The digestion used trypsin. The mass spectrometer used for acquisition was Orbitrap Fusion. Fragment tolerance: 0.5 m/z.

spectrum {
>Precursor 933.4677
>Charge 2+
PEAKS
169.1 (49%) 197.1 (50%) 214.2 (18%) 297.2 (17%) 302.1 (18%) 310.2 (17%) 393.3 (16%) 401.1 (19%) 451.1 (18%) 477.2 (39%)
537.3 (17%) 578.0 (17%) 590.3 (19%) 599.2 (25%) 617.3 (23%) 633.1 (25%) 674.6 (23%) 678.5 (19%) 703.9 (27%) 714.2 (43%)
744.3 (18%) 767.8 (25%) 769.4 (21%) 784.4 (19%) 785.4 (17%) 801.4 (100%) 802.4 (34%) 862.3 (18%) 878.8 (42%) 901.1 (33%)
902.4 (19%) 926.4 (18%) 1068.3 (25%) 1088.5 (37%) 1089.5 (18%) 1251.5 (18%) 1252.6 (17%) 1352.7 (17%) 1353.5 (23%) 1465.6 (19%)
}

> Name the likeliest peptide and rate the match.
GFPVLTYGETPNISQDK - high, 99%

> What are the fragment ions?
mz,ion
477.2,y4
590.3,y5
801.4,y7
902.4,y8
1088.5,y10
1251.5,y11
1352.7,y12
1465.6,y13
302.1,b3
401.1,b4
617.3,y11-H2O²⁺
802.4,y7+i
1089.5,y10+i
1252.6,y11+i

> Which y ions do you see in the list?
y4, y5, y7, y8, y10, y11, y12 and y13.